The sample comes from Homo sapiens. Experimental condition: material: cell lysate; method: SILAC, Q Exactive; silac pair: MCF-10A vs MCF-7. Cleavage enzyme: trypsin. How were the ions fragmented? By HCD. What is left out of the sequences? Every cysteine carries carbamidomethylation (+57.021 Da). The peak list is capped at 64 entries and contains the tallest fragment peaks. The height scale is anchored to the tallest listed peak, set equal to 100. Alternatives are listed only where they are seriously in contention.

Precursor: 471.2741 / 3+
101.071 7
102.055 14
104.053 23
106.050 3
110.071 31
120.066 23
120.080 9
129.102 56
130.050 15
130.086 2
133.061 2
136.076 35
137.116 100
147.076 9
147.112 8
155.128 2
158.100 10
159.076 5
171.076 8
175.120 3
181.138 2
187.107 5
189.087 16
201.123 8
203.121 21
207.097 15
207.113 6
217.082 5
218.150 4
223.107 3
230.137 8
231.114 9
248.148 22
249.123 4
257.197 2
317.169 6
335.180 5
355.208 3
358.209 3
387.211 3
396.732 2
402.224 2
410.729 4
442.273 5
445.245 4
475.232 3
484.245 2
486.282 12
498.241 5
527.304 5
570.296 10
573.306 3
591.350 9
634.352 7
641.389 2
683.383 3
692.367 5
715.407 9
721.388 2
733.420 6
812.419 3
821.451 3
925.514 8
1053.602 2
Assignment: MVKKIEISQHAK
Confidence in the match: confident
Close rivals: none in contention
PTMs: none; Theoretical neutral mass: 1410.8017 Da; Share of listed intensity explained: 36%; Backbone bonds with an ion: 9 of 11; Protein's organism: Homo sapiens
Explained peaks: y1-H2O+ at 129.102, imm. H at 110.071, imm. M at 104.053, a2+ at 203.121, imm. E at 102.055, y5+ at 570.296, b2+ at 231.114, y10++ at 591.350, y8+ at 925.514, y2-NH3+ at 201.123, y1+ at 147.112, imm. Q at 101.071, y9++ at 527.304, y2+ at 218.150, y3+ at 355.208, y6+ at 683.383, y7+ at 812.419, y9+ at 1053.602, y1-NH3+ at 130.086